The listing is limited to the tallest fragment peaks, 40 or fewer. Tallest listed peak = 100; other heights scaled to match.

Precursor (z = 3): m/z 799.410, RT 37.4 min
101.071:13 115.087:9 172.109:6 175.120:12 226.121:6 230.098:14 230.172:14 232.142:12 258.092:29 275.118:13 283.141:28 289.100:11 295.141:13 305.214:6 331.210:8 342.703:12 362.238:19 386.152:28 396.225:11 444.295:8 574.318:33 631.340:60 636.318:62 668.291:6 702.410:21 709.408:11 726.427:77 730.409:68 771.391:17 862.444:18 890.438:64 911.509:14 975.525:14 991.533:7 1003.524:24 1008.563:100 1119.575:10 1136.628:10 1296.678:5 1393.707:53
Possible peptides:
1. (tmtpro)-GPDGVC(cam)IPC(cam)QPGQPGQLVGR - 0.99
Modified residues: a TMTpro tag on the N-terminus, carbamidomethylation on C6 and carbamidomethylation on C9
Chemical formula: C95[13C]7H167N29[15N]2O31S2
Calculated mass: 2395.2061 Da
Intensity explained: 82%
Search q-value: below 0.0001
Protein match: Long-chain fatty acid transport protein 4 (Slc27a4, Q91VE0)
Protein positions: 431-450
Taxon: Mus musculus
Measured neutral mass: 2395.208 Da
Residues whose order the peaks leave open: P2-D3, P8-C9, G12-Q13, P14-Q16
Annotated peaks: 101.07 is imm Q, 175.12 is y1, 226.12 is int. QP, 230.10 is int. PC(cam)-CO, 232.14 is y2, 258.09 is int. PC(cam), 283.14 is int. QPG, 289.10 is int. C(cam)Q, 305.21 is intact tag, 331.21 is y3, 362.24 is b1, 386.15 is int. PC(cam)Q, 396.23 is int. PGQL, 444.30 is y4, 574.32 is b3, 631.34 is b4, 702.41 is a5, 709.41 is y7-NH3, 726.43 is y7, 730.41 is b5, 862.44 is a6, 890.44 is b6, 911.51 is y9, 975.53 is a7, 991.53 is y10-NH3, 1003.52 is b7, 1008.56 is y10, 1136.63 is y11, 1393.71 is y13

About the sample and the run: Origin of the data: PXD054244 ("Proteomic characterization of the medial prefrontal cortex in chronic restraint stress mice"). The sample was sourced from Mus musculus. Conditions of this sample: material: medial prefrontal cortex. Protease used: trypsin. Instrument | Orbitrap Fusion Lumos.